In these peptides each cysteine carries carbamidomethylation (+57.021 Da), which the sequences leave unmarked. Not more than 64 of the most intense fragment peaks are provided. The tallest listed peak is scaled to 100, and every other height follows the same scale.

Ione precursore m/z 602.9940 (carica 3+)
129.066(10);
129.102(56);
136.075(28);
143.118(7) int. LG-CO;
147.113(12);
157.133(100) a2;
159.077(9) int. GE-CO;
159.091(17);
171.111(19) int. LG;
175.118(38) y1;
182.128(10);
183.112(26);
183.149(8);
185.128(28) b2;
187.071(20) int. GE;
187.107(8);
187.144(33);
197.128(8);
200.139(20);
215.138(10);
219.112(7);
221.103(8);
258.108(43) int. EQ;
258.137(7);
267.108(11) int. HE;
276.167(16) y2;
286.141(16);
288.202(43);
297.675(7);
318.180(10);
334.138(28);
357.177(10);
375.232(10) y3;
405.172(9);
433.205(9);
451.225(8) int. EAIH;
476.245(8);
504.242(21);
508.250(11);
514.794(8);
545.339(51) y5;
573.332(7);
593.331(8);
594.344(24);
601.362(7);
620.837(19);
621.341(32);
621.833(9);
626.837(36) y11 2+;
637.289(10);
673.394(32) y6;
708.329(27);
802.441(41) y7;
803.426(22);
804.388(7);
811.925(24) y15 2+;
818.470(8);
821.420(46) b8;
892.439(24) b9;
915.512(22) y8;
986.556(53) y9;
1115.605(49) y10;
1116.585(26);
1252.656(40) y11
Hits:
  ALGEAIHEAIEQGLVTR (confidence 0.99)
Molecular formula: C78H131N23O26 | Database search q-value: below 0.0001 | Protein match: Oxidoreductase, aldo/keto reductase family (SMU_679, Q8DV37) | Order not fixed by the main ion series: A1-L2, G3-I6, G13-L14

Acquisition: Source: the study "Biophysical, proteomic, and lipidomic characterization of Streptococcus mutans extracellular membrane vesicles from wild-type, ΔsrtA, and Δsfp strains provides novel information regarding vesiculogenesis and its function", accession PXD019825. This sample is of Streptococcus mutans serotype C origin. Recorded for this sample: material: cytoplasmic membrane; medium: Terleckyj defined medium; genotype: srtA deletion. Protease for the digest: trypsin. The measurements were made on Q Exactive HF.